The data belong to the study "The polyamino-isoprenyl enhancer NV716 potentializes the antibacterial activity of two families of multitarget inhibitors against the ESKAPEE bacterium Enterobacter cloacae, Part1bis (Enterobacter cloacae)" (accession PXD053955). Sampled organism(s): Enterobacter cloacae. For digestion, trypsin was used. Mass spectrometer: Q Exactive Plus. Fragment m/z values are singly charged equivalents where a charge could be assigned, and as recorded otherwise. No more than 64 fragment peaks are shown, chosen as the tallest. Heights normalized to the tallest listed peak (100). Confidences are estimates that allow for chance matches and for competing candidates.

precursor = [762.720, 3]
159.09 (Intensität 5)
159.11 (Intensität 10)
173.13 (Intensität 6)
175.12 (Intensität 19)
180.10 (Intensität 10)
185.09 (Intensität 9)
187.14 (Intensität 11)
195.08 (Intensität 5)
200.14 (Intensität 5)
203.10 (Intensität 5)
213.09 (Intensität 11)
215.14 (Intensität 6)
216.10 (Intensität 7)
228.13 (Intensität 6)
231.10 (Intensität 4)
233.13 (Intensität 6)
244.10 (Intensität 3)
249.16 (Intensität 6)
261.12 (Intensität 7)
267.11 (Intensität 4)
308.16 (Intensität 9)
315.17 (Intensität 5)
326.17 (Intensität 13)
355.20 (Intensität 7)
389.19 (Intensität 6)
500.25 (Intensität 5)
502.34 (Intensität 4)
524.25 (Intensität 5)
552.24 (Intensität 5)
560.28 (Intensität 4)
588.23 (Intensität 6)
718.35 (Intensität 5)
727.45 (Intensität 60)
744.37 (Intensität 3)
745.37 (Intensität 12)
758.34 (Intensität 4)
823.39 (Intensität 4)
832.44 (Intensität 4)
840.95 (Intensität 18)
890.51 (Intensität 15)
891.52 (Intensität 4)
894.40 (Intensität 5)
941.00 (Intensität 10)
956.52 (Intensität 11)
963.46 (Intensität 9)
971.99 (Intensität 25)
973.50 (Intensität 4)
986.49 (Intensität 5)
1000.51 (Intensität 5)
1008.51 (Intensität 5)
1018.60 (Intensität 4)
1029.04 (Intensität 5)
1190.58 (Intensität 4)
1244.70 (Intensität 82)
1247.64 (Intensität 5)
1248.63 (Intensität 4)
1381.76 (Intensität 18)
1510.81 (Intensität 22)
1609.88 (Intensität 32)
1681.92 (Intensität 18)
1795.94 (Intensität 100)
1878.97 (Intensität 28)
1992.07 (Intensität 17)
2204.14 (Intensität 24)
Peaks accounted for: 175.12 = y1, 502.34 = y4, 727.45 = y6, 890.51 = y7, 1018.60 = y8, 1244.70 = y10, 1381.76 = y11, 1510.81 = y12, 1609.88 = y13, 840.95 = y14++, 1795.94 = y15, 971.99 = y16++, 231.10 = b2, 832.44 = y14-NH3++, 1878.97 = y16-CH4SO, 1992.07 = y17-CH4SO, 213.09 = b2-H2O, 326.17 = b3-H2O, 588.23 = b5-H2O, 758.34 = b7-H2O, 203.10 = a2, 187.14 = internal TL-CO, 215.14 = internal TL, 233.13 = internal YP-CO, 261.12 = internal YP, 267.11 = internal EH, 355.20 = internal PEK, 389.19 = internal YPQ
Candidate: ETLM[+15.9949]DAVEHPEKYPQLTIR (99%)
Formula: C100H160N26O33S
Cleavages seen: 13 of 18
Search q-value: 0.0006
Protein: Autonomous glycyl radical cofactor (grcA, A0A7H8UED2)
Location: 81-99
Taxon: Enterobacter cloacae
Neutral mass: 2285.138 Da
Order not shown by the fragments: E1-T2, P10-E11, P14-Q15, L16-I18